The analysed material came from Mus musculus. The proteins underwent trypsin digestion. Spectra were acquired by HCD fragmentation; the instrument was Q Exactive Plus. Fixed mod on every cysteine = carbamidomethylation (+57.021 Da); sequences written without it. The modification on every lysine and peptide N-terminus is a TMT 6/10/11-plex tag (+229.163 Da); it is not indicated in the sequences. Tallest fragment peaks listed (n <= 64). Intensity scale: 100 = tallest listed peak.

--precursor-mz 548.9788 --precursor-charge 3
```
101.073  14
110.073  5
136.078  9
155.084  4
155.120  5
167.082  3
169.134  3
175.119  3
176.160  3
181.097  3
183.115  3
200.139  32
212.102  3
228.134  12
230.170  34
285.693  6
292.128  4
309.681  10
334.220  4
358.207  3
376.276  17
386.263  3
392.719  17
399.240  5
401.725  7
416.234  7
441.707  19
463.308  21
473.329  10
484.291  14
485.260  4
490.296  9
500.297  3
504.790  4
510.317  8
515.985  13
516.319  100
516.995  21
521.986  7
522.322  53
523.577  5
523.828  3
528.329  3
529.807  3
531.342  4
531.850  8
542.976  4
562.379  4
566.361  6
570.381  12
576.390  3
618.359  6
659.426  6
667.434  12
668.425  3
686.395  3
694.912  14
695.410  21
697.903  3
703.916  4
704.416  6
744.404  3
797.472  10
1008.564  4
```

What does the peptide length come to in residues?
Residues: 8.

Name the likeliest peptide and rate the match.
1) ADS(ph)KESLK	95%

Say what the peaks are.
y1 376.276, y3 576.390, y5++ 531.850, b2 416.234, y6-H3PO4++ 566.361, b3-H3PO4 485.260, b6-H3PO4++ 529.807, prec-H3PO4+++ 516.319, prec-H2O+++ 542.976, cleaved tag 230.170

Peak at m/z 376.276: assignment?
At m/z 376.276: y1, corresponding to the last residue (K), charge 1+.

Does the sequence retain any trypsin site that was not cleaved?
n = 1; after K4.

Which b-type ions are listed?
b2.

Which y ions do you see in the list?
y1, y3 and y5.